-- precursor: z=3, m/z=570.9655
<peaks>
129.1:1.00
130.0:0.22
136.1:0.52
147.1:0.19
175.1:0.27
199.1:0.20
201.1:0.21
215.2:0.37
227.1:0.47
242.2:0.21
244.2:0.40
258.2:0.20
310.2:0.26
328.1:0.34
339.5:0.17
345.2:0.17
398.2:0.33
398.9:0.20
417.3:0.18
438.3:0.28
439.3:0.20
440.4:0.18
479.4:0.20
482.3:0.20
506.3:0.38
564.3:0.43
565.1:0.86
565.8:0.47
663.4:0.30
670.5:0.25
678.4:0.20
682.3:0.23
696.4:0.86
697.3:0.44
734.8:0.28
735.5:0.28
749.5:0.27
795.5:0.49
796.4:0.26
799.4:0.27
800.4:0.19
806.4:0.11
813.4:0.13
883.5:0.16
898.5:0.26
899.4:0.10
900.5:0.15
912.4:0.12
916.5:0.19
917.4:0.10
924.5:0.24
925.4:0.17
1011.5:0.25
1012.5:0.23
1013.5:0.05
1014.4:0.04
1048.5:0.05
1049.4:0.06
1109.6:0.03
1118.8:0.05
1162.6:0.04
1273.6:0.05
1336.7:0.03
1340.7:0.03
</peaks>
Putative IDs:
1. ELKESLSEVEEKYK (prob. 0.99)
Mods: none | Molecular formula: C75H123N17O28 | Monoisotopic mass: 1709.8723 Da | Precursor mass error: +1.4 ppm | Explained intensity: 53% | Precursor neutral mass: 1709.875 Da | Order not shown by the fragments: E1-L2, E4-L6
Fragment annotation: 147.1 is y1 +K, 310.2 is y2 +Y, 438.3 is y3 +K, 696.4 is y5 +EE, 795.5 is y6 +V, 398.2 is y6^2, 924.5 is y7 +E, 1011.5 is y8 +S, 506.3 is y8^2, 1340.7 is y11 +ESL, 734.8 is y12^2 +K, 916.5 is b8, 1273.6 is b11 +VEE, 129.1 is y1-H2O, 678.4 is y5-H2O, 482.3 is b4-H2O, 682.3 is b6-H2O, 898.5 is b8-H2O, 215.2 is a2, 565.1 is prec-H2O^3, 136.1 is Imm-Y, 697.3 is y5+i, 796.4 is y6+i, 899.4 is b8-H2O+i, 917.4 is b8+i, 925.4 is y7+i

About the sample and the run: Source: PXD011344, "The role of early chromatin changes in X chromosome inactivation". Taxon: Mus musculus. Sample conditions: strain: TX1072 female embryonic stem cell line or derived clone; material: embryonic stem cell nuclear extract; extract: anti-FLAG immunoprecipitation, on-bead digest. Proteins were digested with trypsin. The spectra come from Orbitrap Fusion, and fragmentation was by HCD. Low-resolution MS/MS; allow 0.5 m/z on fragment masses.